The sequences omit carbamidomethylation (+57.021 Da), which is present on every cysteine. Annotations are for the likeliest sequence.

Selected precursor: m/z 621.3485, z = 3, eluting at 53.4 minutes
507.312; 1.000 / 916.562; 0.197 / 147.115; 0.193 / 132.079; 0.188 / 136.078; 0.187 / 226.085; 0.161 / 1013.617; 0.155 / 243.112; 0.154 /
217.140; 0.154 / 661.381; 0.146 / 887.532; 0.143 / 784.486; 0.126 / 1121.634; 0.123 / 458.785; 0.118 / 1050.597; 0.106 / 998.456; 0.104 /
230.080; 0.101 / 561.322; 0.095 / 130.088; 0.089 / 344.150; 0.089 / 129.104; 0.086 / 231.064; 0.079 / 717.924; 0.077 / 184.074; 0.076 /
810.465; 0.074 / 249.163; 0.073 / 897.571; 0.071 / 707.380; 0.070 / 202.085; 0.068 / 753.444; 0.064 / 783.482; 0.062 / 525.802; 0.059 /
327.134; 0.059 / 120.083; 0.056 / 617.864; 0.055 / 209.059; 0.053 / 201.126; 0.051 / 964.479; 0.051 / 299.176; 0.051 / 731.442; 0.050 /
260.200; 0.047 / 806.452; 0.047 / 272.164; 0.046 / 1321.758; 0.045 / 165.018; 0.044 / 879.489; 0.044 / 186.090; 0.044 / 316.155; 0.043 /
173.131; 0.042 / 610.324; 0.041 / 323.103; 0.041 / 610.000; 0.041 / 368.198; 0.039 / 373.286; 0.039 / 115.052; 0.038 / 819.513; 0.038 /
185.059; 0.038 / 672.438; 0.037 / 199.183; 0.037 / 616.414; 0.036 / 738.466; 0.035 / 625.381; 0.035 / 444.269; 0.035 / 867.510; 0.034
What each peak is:
147.115: y1 +K
260.200: y2 +L
373.286: y3 +I
616.414: y5 +KD
731.442: y6 +D
887.532: y8 +GV
444.269: y8++
1050.597: y9 +Y
525.802: y9++
1121.634: y10 +A
561.322: y10++
617.864: y11++ +I
1321.758: y12 +S
661.381: y12++
717.924: y13++ +L
753.444: y14++ +A
810.465: y15++ +N
243.112: b2 +NQ
129.104: y1-H2O
130.088: y1-NH3
226.085: b2-NH3
272.164: int(ALS)
299.176: int(NAL)
136.078: imm Y
Peptide call: NQNALSIAYGVDKDILK (confidence 99%)
Error: +15.6 ppm; Cleavages seen: 13 of 16; Order taken from the database: N1-Q2, G10-V11, K13-D14

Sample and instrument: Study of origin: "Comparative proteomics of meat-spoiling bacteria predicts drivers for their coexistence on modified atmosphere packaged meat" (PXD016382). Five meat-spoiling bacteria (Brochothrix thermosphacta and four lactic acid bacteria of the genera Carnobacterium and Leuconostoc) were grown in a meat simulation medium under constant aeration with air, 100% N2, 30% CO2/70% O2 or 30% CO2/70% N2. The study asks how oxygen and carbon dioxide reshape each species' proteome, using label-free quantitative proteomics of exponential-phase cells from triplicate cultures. Experimental condition: material: bacterial cells; medium: meat simulation medium; time: exponential growth phase. Enzymatic digestion was performed using trypsin. Recorded with HCD fragmentation (instrument: Q Exactive HF-X).